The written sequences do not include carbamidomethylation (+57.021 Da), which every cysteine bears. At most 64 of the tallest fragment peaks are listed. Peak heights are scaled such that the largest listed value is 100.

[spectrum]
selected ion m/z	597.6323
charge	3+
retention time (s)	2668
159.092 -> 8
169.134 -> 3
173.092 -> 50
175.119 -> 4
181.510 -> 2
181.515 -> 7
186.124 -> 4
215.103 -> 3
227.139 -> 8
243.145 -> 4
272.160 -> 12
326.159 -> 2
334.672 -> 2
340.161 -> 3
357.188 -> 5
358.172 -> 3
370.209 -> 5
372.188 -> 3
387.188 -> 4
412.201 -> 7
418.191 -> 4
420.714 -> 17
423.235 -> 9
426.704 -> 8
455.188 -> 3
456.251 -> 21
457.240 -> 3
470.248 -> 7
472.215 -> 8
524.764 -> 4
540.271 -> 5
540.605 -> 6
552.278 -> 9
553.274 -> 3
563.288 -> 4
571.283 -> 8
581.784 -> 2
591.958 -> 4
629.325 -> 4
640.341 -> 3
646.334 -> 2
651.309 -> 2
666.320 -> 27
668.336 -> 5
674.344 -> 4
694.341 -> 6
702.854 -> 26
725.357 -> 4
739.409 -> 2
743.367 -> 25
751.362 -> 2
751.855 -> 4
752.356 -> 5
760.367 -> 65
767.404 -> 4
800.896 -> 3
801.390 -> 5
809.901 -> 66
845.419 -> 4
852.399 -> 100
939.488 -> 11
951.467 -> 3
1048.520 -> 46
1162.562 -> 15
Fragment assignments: 159.092 is immonium W; 173.092 is b2+; 175.119 is y1+; 186.124 is internal GK; 215.103 is internal VD; 243.145 is internal KN; 272.160 is b3+; 357.188 is internal GGKN; 358.172 is internal DGGK; 372.188 is b8++; 387.188 is b4+; 412.201 is b9-NH3++; 418.191 is y6-NH3++; 420.714 is b9++; 423.235 is y3+; 426.704 is y6++; 470.248 is b10++; 524.764 is y8++; 540.271 is y14+++; 540.605 is y14+++ isotope; 552.278 is y4+; 563.288 is b11++; 581.784 is y9++; 591.958 is p-NH3+++; 629.325 is b7+; 666.320 is y5+; 674.344 is y11++; 694.341 is y12-NH3++; 702.854 is y12++; 725.357 is b8-H2O+; 743.367 is b8+; 751.362 is y13-H2O++; 751.855 is y13-NH3++; 752.356 is y13-NH3++ isotope; 760.367 is y13++; 800.896 is y14-H2O++; 801.390 is y14-NH3++; 809.901 is y14++; 845.419 is y15++; 852.399 is y6+; 939.488 is b10+; 951.467 is y7+; 1048.520 is y8+; 1162.562 is y9+
Best hit: TAVDGGKNPVWNETFR 0.99
Mods: none
Elemental formula: C79H119N23O25
Theoretical neutral mass: 1789.8747 Da
Intensity explained: 86%
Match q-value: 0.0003
Source protein: C2 domain-containing protein (CHLRE_02g110350v5, A0A2K3E2Y6)
Order not fixed by the main ion series: G6-K7, T14-F15

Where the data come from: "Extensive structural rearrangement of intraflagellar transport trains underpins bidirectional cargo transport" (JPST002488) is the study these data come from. This one is from Chlamydomonas reinhardtii. The sample: strain: CC-4422 (dhc1b-3, mt+); genotype: dhc1b-3 temperature-sensitive dynein-2 heavy chain mutant; material: cilia; treatment: 34 °C for 10 hours, in situ DSSO cross-linking; medium: Tris-acetate-phosphate (TAP); extract: DSSO cross-linked peptides, size exclusion chromatography fraction; fraction: SEC B12. The peptides result from digestion with trypsin. Source instrument: Orbitrap Eclipse.